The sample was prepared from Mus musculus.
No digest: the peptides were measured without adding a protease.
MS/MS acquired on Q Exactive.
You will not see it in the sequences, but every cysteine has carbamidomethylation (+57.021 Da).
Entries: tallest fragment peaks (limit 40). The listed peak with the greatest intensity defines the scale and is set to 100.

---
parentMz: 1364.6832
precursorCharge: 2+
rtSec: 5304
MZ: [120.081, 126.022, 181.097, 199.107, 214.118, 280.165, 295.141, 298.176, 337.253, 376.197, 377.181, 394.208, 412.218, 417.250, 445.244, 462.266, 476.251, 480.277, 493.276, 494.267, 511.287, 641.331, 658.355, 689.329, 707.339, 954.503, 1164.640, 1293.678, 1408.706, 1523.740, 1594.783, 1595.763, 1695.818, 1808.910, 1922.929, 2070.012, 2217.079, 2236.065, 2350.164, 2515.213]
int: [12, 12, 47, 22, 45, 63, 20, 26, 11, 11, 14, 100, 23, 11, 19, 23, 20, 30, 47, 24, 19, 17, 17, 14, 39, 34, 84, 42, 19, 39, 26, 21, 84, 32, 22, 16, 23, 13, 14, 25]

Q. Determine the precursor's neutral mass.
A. It comes to 2727.352 Da, via (m/z − 1.00728) × 2.

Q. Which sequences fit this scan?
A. VNPTVFFDITADDEPLGRVSFELF
ID confidence: 99%

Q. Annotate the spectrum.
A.
  954.50 y8
  1164.64 y10
  1293.68 y11
  1408.71 y12
  1523.74 y13
  1594.78 y14
  1695.82 y15
  1808.91 y16
  2515.21 y22
  214.12 b2
  412.22 b4
  511.29 b5
  658.36 b6
  394.21 b4-H2O
  493.28 b5-H2O
  641.33 b6-NH3
  2070.01 b19-NH3
  181.10 int PT-H2O
  199.11 int PT
  280.17 int PTV-H2O
  298.18 int PTV
  445.24 int PTVF
  707.34 int PTVFFD
  120.08 immonium F

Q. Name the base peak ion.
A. At m/z 394.208: b4-H2O, corresponding to the first 4 residues (VNPT), charge 1+ after loss of water.

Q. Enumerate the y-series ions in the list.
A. y8, y10, y11, y12, y13, y14, y15, y16 and y22.